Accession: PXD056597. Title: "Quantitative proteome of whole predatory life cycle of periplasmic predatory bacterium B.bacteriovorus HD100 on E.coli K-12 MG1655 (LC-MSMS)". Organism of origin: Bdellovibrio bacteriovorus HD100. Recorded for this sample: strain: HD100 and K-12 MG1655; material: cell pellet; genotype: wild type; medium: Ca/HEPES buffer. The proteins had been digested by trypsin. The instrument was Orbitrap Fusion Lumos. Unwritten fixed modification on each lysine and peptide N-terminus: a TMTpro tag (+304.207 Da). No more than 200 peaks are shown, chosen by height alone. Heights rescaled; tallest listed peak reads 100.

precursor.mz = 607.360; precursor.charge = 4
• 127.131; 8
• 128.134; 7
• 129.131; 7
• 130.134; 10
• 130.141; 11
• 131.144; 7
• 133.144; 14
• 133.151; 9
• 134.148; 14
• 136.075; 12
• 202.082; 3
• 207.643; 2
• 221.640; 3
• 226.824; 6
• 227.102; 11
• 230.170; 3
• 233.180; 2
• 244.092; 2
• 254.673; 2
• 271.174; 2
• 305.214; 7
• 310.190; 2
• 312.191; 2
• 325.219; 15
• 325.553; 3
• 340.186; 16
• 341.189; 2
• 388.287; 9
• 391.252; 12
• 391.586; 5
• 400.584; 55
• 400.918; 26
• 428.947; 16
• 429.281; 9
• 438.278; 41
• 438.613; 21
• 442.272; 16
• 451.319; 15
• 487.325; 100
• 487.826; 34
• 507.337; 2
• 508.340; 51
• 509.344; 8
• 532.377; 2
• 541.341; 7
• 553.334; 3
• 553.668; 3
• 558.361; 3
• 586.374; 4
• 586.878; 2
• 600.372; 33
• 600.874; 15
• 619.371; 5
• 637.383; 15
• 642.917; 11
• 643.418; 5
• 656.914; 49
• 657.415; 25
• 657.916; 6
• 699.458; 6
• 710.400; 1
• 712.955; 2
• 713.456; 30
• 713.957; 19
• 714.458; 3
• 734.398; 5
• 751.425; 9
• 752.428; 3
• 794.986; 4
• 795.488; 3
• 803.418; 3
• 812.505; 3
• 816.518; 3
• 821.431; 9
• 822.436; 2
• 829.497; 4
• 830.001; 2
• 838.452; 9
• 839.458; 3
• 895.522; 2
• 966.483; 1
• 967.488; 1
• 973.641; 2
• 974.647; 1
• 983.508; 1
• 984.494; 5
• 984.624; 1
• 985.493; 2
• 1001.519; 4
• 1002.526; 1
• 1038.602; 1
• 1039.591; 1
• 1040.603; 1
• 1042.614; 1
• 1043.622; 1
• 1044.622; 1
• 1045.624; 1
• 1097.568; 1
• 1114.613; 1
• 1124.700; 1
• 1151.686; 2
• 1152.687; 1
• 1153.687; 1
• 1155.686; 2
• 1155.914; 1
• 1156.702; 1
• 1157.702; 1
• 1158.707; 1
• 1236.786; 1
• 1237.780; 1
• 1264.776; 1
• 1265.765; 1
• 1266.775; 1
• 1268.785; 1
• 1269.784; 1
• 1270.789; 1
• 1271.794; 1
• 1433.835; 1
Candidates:
  HVKPELIYSNEGK | 99%
Formula: C92[13C]21H183N21[15N]6O30
Share of listed intensity explained: 85%
Bonds covered: 11 of 12
Protein match: Uncharacterized protein (Bd0857, Q6MPJ6)
Taxon: Bdellovibrio bacteriovorus
Ions assigned: [(127.131, "reporter"), (128.134, "reporter"), (129.131, "reporter"), (130.134, "reporter"), (130.141, "reporter"), (131.144, "reporter"), (133.144, "reporter"), (133.151, "reporter"), (134.148, "reporter"), (136.075, "imm(Y)"), (202.082, "int SN"), (221.640, "b1^2+"), (227.102, "int PE"), (244.092, "int NE"), (254.673, "y2^2+"), (271.174, "b2^2+"), (305.214, "whole tag"), (310.190, "y3-H2O^2+"), (325.219, "b3^3+"), (325.553, "b3^3+ isotope"), (340.186, "int PEL"), (341.189, "int PEL isotope"), (400.584, "b5^3+"), (400.918, "b5^3+ isotope"), (438.278, "b6^3+"), (438.613, "b6^3+ isotope"), (442.272, "b1"), (451.319, "y1"), (487.325, "b3^2+"), (487.826, "b3^2+ isotope"), (508.340, "y2"), (509.344, "y2 isotope"), (532.377, "int VK"), (541.341, "b2"), (600.372, "b5^2+"), (600.874, "b5^2+ isotope"), (619.371, "y3-H2O"), (637.383, "y3"), (656.914, "b6^2+"), (657.415, "b6^2+ isotope"), (657.916, "b6^2+ 2nd isotope"), (713.456, "b7^2+"), (713.957, "b7^2+ isotope"), (714.458, "b7^2+ 2nd isotope"), (734.398, "y4-NH3"), (751.425, "y4"), (752.428, "y4 isotope"), (794.986, "b8^2+"), (795.488, "b8^2+ isotope"), (821.431, "y5-NH3"), (822.436, "y5-NH3 isotope"), (829.497, "b9-H2O^2+"), (830.001, "b9-H2O^2+ isotope"), (838.452, "y5"), (839.458, "y5 isotope"), (895.522, "b10^2+"), (973.641, "b3"), (974.647, "b3 isotope"), (983.508, "y6-H2O"), (984.494, "y6-NH3"), (985.493, "y6-NH3 isotope"), (1001.519, "y6"), (1002.526, "y6 isotope"), (1097.568, "y7-NH3"), (1114.613, "y7")]